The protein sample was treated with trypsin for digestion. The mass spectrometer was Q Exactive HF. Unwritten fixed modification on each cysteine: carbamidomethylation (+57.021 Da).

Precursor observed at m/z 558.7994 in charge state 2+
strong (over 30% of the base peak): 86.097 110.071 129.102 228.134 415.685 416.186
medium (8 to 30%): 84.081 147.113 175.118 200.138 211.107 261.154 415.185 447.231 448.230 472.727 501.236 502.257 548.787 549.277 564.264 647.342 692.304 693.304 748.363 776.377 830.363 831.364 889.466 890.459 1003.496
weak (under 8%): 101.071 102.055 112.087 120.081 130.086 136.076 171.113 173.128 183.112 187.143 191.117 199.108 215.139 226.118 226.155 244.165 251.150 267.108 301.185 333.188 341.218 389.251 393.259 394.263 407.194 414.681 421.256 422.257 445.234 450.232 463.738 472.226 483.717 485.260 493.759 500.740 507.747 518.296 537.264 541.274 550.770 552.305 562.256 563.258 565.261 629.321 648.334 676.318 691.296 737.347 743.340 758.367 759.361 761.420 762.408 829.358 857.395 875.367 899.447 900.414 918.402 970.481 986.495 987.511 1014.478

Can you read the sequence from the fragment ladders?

Converting the precursor at m/z 558.7994 (2+) to neutral mass gives 1115.584 Da.

y ladder (C-terminus first), start = water + proton (19.018):
y1 147.113: +128.095 = K
y2 261.154: +114.041 = N
y3 389.251: +128.097 = K
y4 518.296: +129.045 = E
y5 647.342: +129.046 = E
y6 776.377: +129.035 = E
y7 889.466: +113.089 = L/I
y8 1003.496: +114.030 = N
The whole peptide (MH+) lies 113.10 above the last y ion, matching L/I

b fragments, read from the N-terminus, starting with one proton (1.007):
b2 228.134: +227.127 = tentatively A + R, or L/I + N, or Q + V, order unknown
b3 341.218: +113.084 = L/I
b 970.481: +629.263 = a stretch of undetermined residues
Taking water and the last b ion from MH+ leaves 128.10 = K

For the matched peptide, INLEEEKNK, the calculated mass is 1115.582 Da. The masses do not tell L from I, so that choice is not read from the ladders.

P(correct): 99%
Labelled peaks:
84.08 → Imm-K-NH3
86.10 → Imm-L/I
102.06 → Imm-E
129.10 → y1-H2O
130.09 → y1-NH3
147.11 → y1
200.14 → a2
211.11 → b2-NH3
228.13 → b2
261.15 → y2
341.22 → b3
389.25 → y3
445.23 → y7^2+
502.26 → y8^2+
518.30 → y4
629.32 → y5-H2O
647.34 → y5
758.37 → y6-H2O
759.36 → y6-NH3
776.38 → y6
889.47 → y7
970.48 → b8
1003.50 → y8